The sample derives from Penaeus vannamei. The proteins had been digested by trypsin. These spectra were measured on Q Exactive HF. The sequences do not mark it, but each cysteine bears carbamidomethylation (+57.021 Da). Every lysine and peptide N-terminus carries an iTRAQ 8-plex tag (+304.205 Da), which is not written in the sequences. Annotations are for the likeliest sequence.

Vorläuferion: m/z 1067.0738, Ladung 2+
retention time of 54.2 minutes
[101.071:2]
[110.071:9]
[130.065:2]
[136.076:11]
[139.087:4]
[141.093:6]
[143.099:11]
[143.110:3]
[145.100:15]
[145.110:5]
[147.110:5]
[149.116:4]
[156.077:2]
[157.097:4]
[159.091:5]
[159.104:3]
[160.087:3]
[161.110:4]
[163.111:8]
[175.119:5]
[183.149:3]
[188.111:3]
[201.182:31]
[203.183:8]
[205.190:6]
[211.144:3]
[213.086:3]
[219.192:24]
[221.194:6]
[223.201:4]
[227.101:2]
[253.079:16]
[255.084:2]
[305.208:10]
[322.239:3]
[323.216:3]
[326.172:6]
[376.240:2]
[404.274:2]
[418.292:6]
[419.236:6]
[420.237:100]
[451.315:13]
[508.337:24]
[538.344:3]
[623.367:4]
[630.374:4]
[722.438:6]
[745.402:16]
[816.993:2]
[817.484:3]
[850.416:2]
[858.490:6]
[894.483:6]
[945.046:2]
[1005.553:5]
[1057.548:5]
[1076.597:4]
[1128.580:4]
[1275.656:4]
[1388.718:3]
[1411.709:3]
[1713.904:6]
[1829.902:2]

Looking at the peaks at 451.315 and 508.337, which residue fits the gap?
Between the peaks lies a gap of 57.022, matching glycine (G), for which the residue mass is 57.021.

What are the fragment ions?
451.315 y1 +K
508.337 y2 +G
623.367 y3 +D
722.438 y4 +V
894.483 y6 +GD
1057.548 y7 +Y
1128.580 y8 +A
1275.656 y9 +F
1388.718 y10 +L
1713.904 y13 +PLD
420.237 b1 +D
630.374 b3 +PL
745.402 b4 +D
858.490 b5 +L
1005.553 b6 +F
1076.597 b7 +A
1411.709 b10 +YGD
183.149 PL-CO internal
211.144 PL internal
326.172 PLD internal
136.076 Imm-Y

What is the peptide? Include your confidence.
DPLDLFAYGDVDGK
Estimated probability: 99%